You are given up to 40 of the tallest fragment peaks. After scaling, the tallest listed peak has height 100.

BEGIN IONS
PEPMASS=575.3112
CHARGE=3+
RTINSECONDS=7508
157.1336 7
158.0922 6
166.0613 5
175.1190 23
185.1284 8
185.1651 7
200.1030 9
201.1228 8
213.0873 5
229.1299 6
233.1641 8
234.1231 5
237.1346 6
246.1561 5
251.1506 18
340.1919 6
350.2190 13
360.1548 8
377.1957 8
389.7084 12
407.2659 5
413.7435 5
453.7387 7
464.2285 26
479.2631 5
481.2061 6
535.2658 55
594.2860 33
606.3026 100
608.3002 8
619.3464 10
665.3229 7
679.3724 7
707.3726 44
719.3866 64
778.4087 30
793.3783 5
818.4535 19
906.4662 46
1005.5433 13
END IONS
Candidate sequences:
- IHVEDIAQVLAASMAR, probability 90%
Molecular formula: C74H126N22O23S | Monoisotopic mass: 1722.9087 Da | Precursor mass error: +1.8 ppm | Measured neutral mass: 1722.912 Da | Order not shown by the fragments: I1-H2
Annotation: internal-IA-CO at 157.1336 | y1-NH3+ at 158.0922 | y1+ at 175.1190 | internal-IA at 185.1284 | internal-AQ at 200.1030 | y2-NH3+ at 229.1299 | internal-HV at 237.1346 | y2+ at 246.1561 | b2+ at 251.1506 | b3+ at 350.2190 | y3+ at 377.1957 | b7++ at 389.7084 | b8++ at 453.7387 | y4+ at 464.2285 | b4+ at 479.2631 | internal-HVED at 481.2061 | y5+ at 535.2658 | b5+ at 594.2860 | y6+ at 606.3026 | a6+ at 679.3724 | b6+ at 707.3726 | y7+ at 719.3866 | b7+ at 778.4087 | y8+ at 818.4535 | b8+ at 906.4662 | b9+ at 1005.5433

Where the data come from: Species in the dataset: Alteromonas macleodii and Ruegeria pomeroyi DSS-3. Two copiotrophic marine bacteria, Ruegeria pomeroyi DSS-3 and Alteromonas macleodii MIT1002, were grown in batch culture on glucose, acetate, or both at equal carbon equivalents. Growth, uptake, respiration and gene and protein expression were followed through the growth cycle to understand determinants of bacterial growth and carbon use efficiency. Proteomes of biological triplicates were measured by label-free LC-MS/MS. The sample: strain: DSS-3; material: cells; medium: acetate. Enzyme: trypsin. What were the spectra measured on? Orbitrap Fusion.